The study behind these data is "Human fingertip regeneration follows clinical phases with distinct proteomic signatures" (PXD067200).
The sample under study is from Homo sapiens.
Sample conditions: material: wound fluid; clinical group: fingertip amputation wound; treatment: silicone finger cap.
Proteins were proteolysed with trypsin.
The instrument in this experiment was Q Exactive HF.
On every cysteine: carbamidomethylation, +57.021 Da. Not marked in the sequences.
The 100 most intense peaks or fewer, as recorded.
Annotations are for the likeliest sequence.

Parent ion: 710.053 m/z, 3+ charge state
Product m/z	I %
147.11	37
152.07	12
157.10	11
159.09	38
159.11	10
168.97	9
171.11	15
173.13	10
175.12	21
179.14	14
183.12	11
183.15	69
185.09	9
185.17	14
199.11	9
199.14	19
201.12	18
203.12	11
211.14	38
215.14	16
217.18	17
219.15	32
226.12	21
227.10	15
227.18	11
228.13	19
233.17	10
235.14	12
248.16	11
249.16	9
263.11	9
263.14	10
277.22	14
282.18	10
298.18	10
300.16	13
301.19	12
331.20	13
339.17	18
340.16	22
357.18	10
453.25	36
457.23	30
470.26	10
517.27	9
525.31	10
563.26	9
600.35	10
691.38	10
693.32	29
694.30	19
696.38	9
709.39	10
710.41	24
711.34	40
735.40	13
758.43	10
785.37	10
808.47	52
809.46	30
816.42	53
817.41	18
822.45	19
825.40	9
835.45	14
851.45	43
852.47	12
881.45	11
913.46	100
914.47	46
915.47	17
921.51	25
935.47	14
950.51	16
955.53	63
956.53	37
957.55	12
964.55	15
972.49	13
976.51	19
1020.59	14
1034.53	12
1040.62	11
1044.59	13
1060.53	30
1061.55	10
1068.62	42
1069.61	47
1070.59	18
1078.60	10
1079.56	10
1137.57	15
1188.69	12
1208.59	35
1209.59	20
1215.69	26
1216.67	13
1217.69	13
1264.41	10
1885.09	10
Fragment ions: no ion series assigned
Candidates: unidentified
Precursor neutral mass: 2127.137 Da